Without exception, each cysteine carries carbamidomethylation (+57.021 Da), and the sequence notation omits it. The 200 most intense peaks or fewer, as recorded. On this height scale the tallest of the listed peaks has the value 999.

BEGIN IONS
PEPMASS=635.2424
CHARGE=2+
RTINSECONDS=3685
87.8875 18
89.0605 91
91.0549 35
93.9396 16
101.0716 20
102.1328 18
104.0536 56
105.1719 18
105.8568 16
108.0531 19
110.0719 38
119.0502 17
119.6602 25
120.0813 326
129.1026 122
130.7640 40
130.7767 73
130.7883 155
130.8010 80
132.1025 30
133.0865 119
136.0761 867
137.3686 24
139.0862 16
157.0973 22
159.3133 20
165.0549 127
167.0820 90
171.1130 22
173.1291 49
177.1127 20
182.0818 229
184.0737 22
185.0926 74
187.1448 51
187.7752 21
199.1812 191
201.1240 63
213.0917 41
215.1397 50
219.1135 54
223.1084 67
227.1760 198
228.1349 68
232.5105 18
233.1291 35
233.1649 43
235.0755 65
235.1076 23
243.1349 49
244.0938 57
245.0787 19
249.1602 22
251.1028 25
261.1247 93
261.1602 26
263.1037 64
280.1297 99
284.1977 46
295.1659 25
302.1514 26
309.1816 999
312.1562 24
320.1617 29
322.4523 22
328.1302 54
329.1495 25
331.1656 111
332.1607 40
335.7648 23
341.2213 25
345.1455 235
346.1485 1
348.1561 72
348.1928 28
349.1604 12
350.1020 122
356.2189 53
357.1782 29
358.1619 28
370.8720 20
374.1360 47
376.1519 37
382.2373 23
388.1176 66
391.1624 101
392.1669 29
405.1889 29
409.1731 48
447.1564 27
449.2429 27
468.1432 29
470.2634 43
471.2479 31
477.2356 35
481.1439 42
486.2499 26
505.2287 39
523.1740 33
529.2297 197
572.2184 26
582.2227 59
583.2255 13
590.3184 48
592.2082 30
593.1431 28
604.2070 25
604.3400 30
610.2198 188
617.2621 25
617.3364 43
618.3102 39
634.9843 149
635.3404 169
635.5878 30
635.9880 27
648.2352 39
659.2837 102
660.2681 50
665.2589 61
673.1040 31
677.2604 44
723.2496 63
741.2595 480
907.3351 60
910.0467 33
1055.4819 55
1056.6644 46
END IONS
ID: M(ox)SDPYMPSYY
Confidence in the match: 99%
Formula: C57H76N10O19S2
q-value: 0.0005
Source protein: YTH domain-containing family protein 3 (YTHDF3, Q7Z739)
Protein's organism: Homo sapiens
Stretches of unproven order: M1-S2, P7-S8
Identified fragments: imm Y = 136.08, b6 = 741.26, y2 = 345.15, y1 = 182.08, y4 = 529.23, b5 = 610.22, b3 = 350.10, internal-PSY = 348.16, b2 = 235.08, b6-18 = 723.25, b8-18 = 907.34, a5 = 582.22, imm M = 104.05, y5 = 660.27, b6-64 = 677.26, internal-DPY = 376.15, b5-18 = 592.21, internal-PYM = 392.17, b4 = 447.16, a5 iso1 = 583.23, internal-PSY iso1 = 349.16, y2 iso1 = 346.15

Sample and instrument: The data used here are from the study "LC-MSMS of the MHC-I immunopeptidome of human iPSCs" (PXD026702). The sample was prepared from Homo sapiens. The study profiles MHC class I-presented peptides of human induced pluripotent stem cells to find pluripotency-associated peptides that could serve as shared tumor-specific antigens. Three iPSC lines were analysed either untreated or after interferon gamma treatment to raise MHC-I levels, each in two technical injections. Sample preparation did not include digestion with a protease. The measurements were made on Q Exactive HF.